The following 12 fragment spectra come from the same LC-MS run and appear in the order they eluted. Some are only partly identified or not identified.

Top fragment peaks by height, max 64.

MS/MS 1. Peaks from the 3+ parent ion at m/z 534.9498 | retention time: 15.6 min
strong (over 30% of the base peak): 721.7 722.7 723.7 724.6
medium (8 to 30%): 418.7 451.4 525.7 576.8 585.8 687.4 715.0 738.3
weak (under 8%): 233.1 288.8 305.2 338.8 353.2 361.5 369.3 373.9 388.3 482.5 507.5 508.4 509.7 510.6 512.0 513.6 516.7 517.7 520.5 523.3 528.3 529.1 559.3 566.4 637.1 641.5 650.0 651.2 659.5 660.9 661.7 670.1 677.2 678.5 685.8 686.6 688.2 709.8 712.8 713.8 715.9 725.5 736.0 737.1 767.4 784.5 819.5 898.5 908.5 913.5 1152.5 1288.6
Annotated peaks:
451.4 → y1+
566.4 → y2+
784.5 → y3+
898.5 → y4+
288.8 → b2++
819.5 → b4+
1152.5 → b6+
576.8 → b6++
767.4 → y3-NH3+
559.3 → b2-NH3+
687.4 → b3-H2O+
Match: [+304.2071]-RDENW[+31.9898]DK[+304.2071]
Reliability: 40%

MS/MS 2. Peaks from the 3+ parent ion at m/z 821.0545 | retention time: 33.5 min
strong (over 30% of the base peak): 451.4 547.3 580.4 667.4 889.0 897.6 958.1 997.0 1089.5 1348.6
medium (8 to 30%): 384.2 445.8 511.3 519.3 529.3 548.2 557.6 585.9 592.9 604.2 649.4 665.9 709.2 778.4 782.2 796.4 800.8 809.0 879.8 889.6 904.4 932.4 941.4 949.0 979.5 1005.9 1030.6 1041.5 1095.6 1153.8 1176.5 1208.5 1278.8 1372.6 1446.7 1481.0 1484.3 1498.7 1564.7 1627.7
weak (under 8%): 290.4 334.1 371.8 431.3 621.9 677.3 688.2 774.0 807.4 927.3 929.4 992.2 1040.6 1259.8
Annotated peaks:
451.4 → y1+
580.4 → y2+
667.4 → y3+
334.1 → y3++
796.4 → y4+
897.6 → y5+
557.6 → y7++
592.9 → y8++
1372.6 → y10+
929.4 → y15++
958.1 → y16++
384.2 → b5+
547.3 → b6+
604.2 → b7+
1089.5 → b12+
1176.5 → b13+
1348.6 → b15+
1564.7 → b17+
941.4 → b20++
1005.9 → b21++
649.4 → y3-H2O+
778.4 → y4-H2O+
1095.6 → y7-H2O+
949.0 → y16-H2O++
1030.6 → y17-H2O++
529.3 → b6-H2O+
665.9 → b15-H2O++
709.2 → b16-H2O++
774.0 → b17-H2O++
889.0 → b19-H2O++
932.4 → b20-H2O++
997.0 → b21-H2O++
519.3 → a6+
548.2 → b6+ isotope
Match: TGGPAYGPSSDVSTASETESEK[+304.2071]
Reliability: 99%

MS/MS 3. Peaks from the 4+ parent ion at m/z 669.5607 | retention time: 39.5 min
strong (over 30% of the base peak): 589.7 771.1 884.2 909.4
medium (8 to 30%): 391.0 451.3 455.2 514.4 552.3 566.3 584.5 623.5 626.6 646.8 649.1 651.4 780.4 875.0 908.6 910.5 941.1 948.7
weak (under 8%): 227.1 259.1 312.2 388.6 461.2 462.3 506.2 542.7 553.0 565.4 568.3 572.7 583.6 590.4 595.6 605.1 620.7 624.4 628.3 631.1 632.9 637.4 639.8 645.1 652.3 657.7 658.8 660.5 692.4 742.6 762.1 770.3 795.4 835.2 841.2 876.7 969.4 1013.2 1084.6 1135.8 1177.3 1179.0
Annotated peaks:
451.3 → y1+
566.3 → y2+
623.5 → y3+
312.2 → y3++
795.4 → y5+
646.8 → y10++
771.1 → y12++
884.2 → y14++
948.7 → y15++
552.3 → b2+
651.4 → b3+
780.4 → b4+
391.0 → b4++
909.4 → b5+
455.2 → b5++
692.4 → b9++
941.1 → b14++
969.4 → b15++
875.0 → y14-H2O++
624.4 → y3+ isotope
652.3 → b3+ isotope
910.5 → b5+ isotope
Match: [+304.2071]-SC[+57.0215]VEEPEPEPEAAEGDGDK[+304.2071], carrying a sodium ion in place of a proton (+21.982 Da) at an undetermined site
Reliability: 90%

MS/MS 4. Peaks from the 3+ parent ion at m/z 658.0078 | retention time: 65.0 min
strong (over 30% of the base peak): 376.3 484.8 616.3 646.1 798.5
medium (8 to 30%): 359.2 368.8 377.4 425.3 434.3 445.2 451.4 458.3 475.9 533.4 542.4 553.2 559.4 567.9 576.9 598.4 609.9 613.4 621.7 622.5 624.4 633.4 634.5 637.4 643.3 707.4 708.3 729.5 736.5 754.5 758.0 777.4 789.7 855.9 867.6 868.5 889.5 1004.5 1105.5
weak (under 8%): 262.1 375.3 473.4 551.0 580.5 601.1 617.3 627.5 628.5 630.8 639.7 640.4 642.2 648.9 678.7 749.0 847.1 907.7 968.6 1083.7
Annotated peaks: none made
Match: unknown

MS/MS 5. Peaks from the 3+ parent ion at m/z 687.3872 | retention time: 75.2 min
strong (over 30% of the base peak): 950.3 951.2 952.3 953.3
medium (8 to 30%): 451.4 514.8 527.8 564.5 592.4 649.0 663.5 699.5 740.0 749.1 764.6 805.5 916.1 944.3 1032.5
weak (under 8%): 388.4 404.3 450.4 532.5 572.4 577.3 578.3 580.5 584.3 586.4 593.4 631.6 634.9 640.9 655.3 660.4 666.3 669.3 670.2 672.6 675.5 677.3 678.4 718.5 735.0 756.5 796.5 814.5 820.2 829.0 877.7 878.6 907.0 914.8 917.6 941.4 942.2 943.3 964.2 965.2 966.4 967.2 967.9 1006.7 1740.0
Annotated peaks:
451.4 → y1+
564.5 → y2+
663.5 → y3+
764.6 → y4+
877.7 → y5+
1006.7 → y6+
572.4 → y7++
829.0 → y11++
404.3 → b1+
532.5 → b2+
660.4 → b3+
917.6 → b5+
527.8 → b6++
592.4 → b7++
649.0 → b8++
699.5 → b9++
749.1 → b10++
805.5 → b11++
740.0 → b10-H2O++
796.5 → b11-H2O++
Match: [+304.2071]-VQQQEDEITVLK[+304.2071] with a sodium ion in place of a proton (+21.982 Da) (unlocalised)
Reliability: 40%

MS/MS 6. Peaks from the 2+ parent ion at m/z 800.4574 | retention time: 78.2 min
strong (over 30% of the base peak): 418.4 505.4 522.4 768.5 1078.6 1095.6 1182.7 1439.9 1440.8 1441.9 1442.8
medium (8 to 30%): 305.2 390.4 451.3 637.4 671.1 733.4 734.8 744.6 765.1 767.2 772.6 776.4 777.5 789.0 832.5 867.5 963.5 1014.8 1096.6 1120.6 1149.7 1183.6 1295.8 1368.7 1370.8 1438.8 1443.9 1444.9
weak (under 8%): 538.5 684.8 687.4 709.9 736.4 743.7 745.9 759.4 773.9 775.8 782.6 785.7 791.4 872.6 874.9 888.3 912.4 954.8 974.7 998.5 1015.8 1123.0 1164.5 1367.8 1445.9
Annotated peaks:
451.3 → y1+
522.4 → y2+
637.4 → y3+
768.5 → y4+
867.5 → y5+
998.5 → y6+
1095.6 → y7+
1182.7 → y8+
418.4 → b1+
505.4 → b2+
733.4 → b4+
832.5 → b5+
963.5 → b6+
1078.6 → b7+
1149.7 → b8+
1164.5 → y8-H2O+
390.4 → a1+
791.4 → parent-H2O++
1096.6 → y7+ isotope
1183.6 → y8+ isotope
Match: [+304.2071]-ISPMVMDAK[+304.2071]
Reliability: 99%

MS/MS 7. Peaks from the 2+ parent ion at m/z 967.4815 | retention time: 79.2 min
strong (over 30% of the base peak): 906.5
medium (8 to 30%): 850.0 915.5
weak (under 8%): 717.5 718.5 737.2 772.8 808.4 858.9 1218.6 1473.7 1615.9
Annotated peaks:
717.5 → b4+
915.5 → a6+
718.5 → b4+ isotope
Match: [+304.2071]-TDPVPEEGEDVAATIS
Reliability: 60%

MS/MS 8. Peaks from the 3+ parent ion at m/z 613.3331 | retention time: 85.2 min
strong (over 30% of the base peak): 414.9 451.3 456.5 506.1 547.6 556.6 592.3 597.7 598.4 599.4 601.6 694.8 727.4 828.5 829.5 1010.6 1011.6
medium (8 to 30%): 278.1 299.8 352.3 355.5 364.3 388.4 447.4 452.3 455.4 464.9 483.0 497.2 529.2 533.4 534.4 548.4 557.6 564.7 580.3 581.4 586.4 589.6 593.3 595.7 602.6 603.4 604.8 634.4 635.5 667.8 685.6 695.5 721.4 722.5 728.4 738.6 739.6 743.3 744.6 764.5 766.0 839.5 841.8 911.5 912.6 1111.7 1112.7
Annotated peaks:
451.3 → y1+
598.4 → y2+
299.8 → y2++
727.4 → y3+
364.3 → y3++
828.5 → y4+
414.9 → y4++
533.4 → b2+
634.4 → b3+
721.4 → b4+
911.5 → b5+
456.5 → b5++
1010.6 → b6+
506.1 → b6++
1111.7 → b7+
556.6 → b7++
694.8 → b9++
580.3 → y2-H2O+
447.4 → b5-H2O++
547.6 → b7-H2O++
452.3 → y1+ isotope
581.4 → y2-H2O+ isotope
599.4 → y2+ isotope
635.5 → b3+ isotope
728.4 → y3+ isotope
829.5 → y4+ isotope
Match: [+304.2071]-DLTSW[+3.9949]VTEM[+15.9949]K[+304.2071]
Reliability: 90%

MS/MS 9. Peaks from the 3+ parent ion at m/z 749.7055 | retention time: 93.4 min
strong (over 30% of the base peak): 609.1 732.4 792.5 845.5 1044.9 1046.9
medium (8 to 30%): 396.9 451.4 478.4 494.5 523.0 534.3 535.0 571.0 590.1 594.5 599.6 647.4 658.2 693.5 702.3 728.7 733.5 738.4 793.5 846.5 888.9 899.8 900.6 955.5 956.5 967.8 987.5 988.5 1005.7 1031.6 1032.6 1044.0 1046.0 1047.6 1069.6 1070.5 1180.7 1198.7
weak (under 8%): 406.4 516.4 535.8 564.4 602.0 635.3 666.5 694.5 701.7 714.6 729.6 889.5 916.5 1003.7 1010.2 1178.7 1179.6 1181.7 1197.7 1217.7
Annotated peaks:
732.4 → y6+
845.5 → y7+
916.5 → y8+
1031.6 → y9+
516.4 → y9++
1178.7 → y10+
590.1 → y10++
728.7 → y12++
564.4 → b2+
693.5 → b3+
792.5 → b4+
955.5 → b5+
1069.6 → b6+
609.1 → b7++
666.5 → b8++
1198.7 → b7-H2O+
694.5 → b3+ isotope
733.5 → y6+ isotope
793.5 → b4+ isotope
846.5 → y7+ isotope
Match: [+304.2071]-MQEVYNFN[+0.9840]AINNSEIR
Reliability: 75%
Lower-ranked matches: [+304.2071]-MQEVYN[+0.9840]FNAINNSEIR, probability 20%

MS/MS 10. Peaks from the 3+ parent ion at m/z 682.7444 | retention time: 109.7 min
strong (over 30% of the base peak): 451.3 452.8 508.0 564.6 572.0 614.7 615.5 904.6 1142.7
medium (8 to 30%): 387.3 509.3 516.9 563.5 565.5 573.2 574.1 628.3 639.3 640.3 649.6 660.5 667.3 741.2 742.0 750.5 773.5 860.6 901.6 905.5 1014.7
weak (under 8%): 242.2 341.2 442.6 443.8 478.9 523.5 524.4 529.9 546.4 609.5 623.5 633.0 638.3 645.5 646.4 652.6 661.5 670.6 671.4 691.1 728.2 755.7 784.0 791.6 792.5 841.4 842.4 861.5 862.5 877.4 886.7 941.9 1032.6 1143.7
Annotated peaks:
564.6 → y2+
750.5 → y4+
904.6 → y6+
452.8 → y6++
1032.6 → y7+
516.9 → y7++
546.4 → b2+
660.5 → b3+
773.5 → b4+
387.3 → b4++
901.6 → b5+
451.3 → b5++
1014.7 → b6+
508.0 → b6++
1142.7 → b7+
572.0 → b7++
742.0 → b11++
661.5 → b3+ isotope
905.5 → y6+ isotope
1143.7 → b7+ isotope
Match: [+304.2071]-LQNLQLQPGN[+0.9840]AK[+304.2071]L
Reliability: 90%

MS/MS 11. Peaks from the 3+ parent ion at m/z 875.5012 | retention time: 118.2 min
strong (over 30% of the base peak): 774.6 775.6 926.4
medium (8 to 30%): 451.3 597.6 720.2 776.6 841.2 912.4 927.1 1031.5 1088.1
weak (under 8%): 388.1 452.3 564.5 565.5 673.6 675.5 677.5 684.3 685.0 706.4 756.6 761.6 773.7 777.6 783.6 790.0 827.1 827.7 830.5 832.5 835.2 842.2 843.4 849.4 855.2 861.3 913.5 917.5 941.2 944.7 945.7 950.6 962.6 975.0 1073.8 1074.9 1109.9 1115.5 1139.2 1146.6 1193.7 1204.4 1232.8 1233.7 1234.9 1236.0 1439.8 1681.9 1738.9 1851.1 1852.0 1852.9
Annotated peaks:
451.3 → y1+
564.5 → y2+
677.5 → y3+
944.7 → y6+
1073.8 → y7+
1193.7 → b8+
597.6 → b8++
720.2 → b11++
841.2 → b13++
1031.5 → b17++
1088.1 → b18++
675.5 → b10-H2O++
774.6 → y4+ or b4+
926.4 → y15++ or b15++
452.3 → y1+ isotope
565.5 → y2+ isotope
945.7 → y6+ isotope
1074.9 → y7+ isotope
Match: [+304.2071]-RVLTSGC[+57.0215]DSSALEGLPLIK[+304.2071]
Reliability: 99%

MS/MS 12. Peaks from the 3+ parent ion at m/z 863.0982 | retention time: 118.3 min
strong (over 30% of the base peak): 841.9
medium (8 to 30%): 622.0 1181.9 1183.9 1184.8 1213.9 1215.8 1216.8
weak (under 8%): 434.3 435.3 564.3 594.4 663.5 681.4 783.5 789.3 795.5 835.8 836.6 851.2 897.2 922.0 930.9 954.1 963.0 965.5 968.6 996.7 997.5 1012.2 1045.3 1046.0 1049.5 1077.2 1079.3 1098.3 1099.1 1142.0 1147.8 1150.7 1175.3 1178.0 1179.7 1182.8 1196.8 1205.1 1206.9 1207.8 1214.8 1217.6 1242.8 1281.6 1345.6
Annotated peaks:
622.0 → y7++
681.4 → b3+
1345.6 → b8+
1077.2 → b12++
Match: [+304.2071]-EC[+57.0215]SPW[+31.9898]M[+15.9949]SDFK[+304.2071]VEFLR
Reliability: 35%

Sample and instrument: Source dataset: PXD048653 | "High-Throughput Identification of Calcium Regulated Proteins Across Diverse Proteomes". The sample was prepared from Homo sapiens. Experimental condition: strain: HEK293T; material: cell lysate, soluble fraction after heating; treatment: thermal gradient 42-62 °C (PISA); fraction: 2. Proteins were subjected to digestion with trypsin. The instrument was Orbitrap Eclipse, and the fragmentation method was CID. Fragments were measured at unit resolution, so match them within 0.5 m/z.